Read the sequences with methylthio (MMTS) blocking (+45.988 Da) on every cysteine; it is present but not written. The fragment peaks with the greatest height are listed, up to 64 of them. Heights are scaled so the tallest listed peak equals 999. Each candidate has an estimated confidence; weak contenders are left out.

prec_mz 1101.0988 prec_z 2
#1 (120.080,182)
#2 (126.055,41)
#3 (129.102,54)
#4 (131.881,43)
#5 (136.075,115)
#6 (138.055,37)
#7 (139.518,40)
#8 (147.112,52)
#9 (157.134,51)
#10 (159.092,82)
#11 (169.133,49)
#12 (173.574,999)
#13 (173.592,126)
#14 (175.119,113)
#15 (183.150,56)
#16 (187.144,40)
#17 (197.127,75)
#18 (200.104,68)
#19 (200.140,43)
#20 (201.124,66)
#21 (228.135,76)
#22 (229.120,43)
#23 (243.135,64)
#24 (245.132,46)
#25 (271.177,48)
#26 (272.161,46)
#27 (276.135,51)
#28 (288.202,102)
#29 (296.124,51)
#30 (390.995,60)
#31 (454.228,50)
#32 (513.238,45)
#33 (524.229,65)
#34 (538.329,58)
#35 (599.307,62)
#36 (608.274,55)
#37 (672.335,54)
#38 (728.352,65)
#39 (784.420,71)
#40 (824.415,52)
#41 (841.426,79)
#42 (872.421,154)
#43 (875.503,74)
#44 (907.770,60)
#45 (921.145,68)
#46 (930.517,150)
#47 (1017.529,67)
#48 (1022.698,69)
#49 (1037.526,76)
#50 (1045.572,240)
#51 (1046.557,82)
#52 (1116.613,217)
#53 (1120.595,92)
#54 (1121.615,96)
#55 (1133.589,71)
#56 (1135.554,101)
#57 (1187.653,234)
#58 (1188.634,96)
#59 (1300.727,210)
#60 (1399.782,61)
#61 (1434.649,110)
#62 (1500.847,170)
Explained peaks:
- y1 +R, 175.119
- y2 +L, 288.202
- y9, 1045.572
- y10 +A, 1116.613
- y11 +A, 1187.653
- y12 +L, 1300.727
- y13 +V, 1399.782
- y14 +T, 1500.847
- b2 +AQ, 200.104
- y2-NH3, 271.177
- y8-H2O, 930.517
- immonium W, 159.092
Call: AQMALWTVLAAPLLMSTDLR (very likely, 90%)
PTMs: none
Formula: C99H165N25O27S2
Calculated monoisotopic mass: 2200.1748 Da
Precursor error: +3.7 ppm
Cleavages seen: 9 of 19
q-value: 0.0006
Protein: Alpha-N-acetylgalactosaminidase (Naga, Q9QWR8)
Residues: 268-287
Taxon: Mus musculus
Precursor neutral mass: 2200.183 Da
Order not fixed by the main ion series: A1-Q2, M3-W6, P12-D18

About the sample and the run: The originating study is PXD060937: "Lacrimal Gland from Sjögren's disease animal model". The sample is from Mus musculus. Conditions of this sample: material: lacrimal gland; strain: NOR/LtJ (NOD-derived); health: Sjögren's disease model (dry eye); time: 38 weeks of age; extract: urea lysate, S-Trap tryptic digest. Proteins were digested with trypsin. Spectra from Orbitrap Fusion ETD, fragmentation method HCD.